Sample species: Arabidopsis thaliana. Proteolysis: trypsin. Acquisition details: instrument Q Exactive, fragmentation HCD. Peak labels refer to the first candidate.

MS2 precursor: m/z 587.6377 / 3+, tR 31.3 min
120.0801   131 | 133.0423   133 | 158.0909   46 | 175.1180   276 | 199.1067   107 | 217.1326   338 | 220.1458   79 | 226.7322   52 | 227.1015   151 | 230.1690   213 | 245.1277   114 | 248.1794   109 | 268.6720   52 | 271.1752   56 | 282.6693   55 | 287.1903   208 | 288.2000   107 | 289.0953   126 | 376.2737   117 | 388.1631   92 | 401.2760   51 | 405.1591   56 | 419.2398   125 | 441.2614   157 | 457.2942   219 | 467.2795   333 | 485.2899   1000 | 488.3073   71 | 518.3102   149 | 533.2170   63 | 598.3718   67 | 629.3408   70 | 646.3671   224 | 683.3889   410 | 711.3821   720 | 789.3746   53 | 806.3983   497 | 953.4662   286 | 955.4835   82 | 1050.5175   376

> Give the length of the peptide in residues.
It contains 13 residues.

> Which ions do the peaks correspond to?
immonium F: 120.0801
immonium C(cam): 133.0423
y1-NH3: 158.0909
y1: 175.1180
internal-PT: 199.1067
internal-PF-CO: 217.1326
internal-PE: 227.1015
tag ion: 230.1690
internal-PF: 245.1277
y2-NH3: 271.1752
b1: 287.1903
y2: 288.2000
internal-C(+57.02)Q: 289.0953
internal-C(+57.02)QV: 388.1631
internal-PFC(+57.02): 405.1591
y3: 419.2398
a3: 457.2942
b3-H2O: 467.2795
b3: 485.2899
y4: 518.3102
internal-PFC(+57.02)Q: 533.2170
y5-NH3: 629.3408
y5: 646.3671
a5: 683.3889
b5: 711.3821
y6-NH3: 789.3746
y6: 806.3983
y7: 953.4662
y8: 1050.5175

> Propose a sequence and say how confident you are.
(+229.16)-GPTPEPFC(+57.02)QVMLR
Posterior probability: 0.99
Could also be: none

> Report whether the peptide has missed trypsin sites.
None were missed.

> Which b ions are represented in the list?
b1, b3 and b5.

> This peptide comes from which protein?
Lactoylglutathione lyase GLX1 (GLX1, O65398), residues 142 to 154 (shared; other genes: 2).